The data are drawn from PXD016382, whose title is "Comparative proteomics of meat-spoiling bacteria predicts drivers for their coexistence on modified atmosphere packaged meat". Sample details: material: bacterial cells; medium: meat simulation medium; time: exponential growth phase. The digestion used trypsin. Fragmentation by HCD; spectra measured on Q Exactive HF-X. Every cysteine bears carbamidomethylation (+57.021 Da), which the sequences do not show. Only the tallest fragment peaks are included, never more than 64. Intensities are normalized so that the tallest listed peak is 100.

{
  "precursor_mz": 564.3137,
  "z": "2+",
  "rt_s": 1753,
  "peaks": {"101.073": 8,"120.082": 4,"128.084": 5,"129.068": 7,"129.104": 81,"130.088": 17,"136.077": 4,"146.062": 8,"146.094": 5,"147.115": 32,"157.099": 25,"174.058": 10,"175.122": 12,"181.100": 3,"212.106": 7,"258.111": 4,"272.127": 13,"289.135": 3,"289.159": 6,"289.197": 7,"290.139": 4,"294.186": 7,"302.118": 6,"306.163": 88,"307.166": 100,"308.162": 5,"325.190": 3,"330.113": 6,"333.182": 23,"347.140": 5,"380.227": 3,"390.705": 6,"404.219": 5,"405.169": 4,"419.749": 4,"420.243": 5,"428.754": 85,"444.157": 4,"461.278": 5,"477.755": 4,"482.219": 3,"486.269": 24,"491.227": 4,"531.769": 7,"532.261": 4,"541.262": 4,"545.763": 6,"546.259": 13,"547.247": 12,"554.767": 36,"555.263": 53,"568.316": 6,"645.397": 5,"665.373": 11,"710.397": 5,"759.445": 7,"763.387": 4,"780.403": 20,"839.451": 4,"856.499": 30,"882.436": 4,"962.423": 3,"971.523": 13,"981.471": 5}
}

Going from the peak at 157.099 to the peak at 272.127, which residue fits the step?
The gap comes to 115.028. The residue that fits is aspartate (D), residue mass 115.027.

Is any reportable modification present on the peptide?
No, there is none to report.

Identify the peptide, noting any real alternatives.
GVDPNLKDAAK
Probability: 0.99
Other possibilities: none close

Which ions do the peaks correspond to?
147.115: y1 | 404.219: y4 | 645.397: y6 | 759.445: y7 | 380.227: y7^2 | 856.499: y8 | 428.754: y8^2 | 971.523: y9 | 486.269: y9^2 | 157.099: b2 | 272.127: b3 | 130.088: y1-NH3 | 419.749: y8-H2O^2 | 420.243: y8-NH3^2 | 477.755: y9-NH3^2 | 129.104: a2 | 258.111: int. DAA | 325.190: int. PNL | 568.316: int. PNLKD

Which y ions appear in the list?
y1, y4, y6, y7, y8 and y9.

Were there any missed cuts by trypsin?
No cut occurred after K7, so the count is 1.